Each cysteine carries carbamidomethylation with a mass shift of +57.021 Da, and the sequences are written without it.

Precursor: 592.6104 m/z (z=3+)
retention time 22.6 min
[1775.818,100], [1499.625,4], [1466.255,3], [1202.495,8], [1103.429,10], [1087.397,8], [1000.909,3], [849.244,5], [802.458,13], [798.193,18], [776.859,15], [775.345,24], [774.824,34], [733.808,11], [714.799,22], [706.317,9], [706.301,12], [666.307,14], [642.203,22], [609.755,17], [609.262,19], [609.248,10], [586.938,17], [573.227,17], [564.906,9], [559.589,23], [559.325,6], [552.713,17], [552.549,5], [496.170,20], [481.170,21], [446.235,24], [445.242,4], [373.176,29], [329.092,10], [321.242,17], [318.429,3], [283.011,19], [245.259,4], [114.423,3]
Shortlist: {"VKHDDHY[+79.9663]ELIVDGR": "90%"}
Calculated mass: 1774.8040 Da; Mass error: +3.0 ppm; Share of listed intensity explained: 41%; Bond coverage: 6 of 13; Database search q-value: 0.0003; Protein: Transcriptional regulator Kaiso (ZBTB33, Q86T24); Location: 478-491; Taxon: Homo sapiens; Observed mass: 1774.809 Da
Peaks accounted for:
* 1775.818 = parent
* 774.824 = y12^2+
* 446.235 = y4
* 559.589 = y13^3+
* 586.938 = parent-NH3^3+
* 552.713 = b8^2+
* 706.301 = y11^2+
* 609.248 = b9^2+
* 706.317 = b11-H2O^2+
* 1087.397 = b8-NH3
* 559.325 = y5

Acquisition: organism=Homo sapiens. Experimental condition: strain: HEK293T; material: cell lysate; extract: TiO2 phosphopeptide enrichment. Proteolytic enzyme: trypsin.